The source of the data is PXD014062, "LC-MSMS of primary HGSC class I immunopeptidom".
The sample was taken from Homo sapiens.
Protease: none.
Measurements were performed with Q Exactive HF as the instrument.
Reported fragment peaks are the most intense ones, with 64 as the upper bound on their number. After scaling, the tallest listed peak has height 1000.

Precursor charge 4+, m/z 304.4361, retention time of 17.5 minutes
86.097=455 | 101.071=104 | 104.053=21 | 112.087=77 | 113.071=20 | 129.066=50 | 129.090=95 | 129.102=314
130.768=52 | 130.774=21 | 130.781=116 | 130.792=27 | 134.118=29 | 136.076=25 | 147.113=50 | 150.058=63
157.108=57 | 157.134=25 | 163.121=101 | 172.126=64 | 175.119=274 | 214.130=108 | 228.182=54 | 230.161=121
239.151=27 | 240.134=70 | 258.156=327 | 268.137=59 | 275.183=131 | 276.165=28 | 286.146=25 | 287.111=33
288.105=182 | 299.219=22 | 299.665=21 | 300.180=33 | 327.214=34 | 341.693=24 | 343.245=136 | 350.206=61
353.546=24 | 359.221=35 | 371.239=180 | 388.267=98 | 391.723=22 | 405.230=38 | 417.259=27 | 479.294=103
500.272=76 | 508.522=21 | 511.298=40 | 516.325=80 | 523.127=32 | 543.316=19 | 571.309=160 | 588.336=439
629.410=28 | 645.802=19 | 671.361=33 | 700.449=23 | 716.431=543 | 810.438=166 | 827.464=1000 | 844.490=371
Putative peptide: RTIQKAWRR
Certainty: 0.99
Alternative assignments: none
Molecular formula: C53H91N21O12; Theoretical neutral mass: 1213.7156 Da; Error: -0.3 ppm; Backbone bonds with an ion: 6 of 8; Species: Homo sapiens; Measured neutral mass: 1213.715 Da; Residues the ladder does not order: A6-R8
Peak labels:
m/z 827.464: y6-NH3
m/z 716.431: y5
m/z 86.097: immonium L/I
m/z 588.336: y4
m/z 844.490: y6
m/z 258.156: b2
m/z 175.119: y1
m/z 371.239: b3
m/z 571.309: y4-NH3
m/z 343.245: a3
m/z 230.161: a2
m/z 101.071: immonium Q
m/z 479.294: y7++
m/z 112.087: immonium R-NH3
m/z 500.272: y3-NH3
m/z 350.206: y5-NH3++
m/z 157.108: y1-H2O
m/z 300.180: precursor-NH3++++
m/z 353.546: y8+++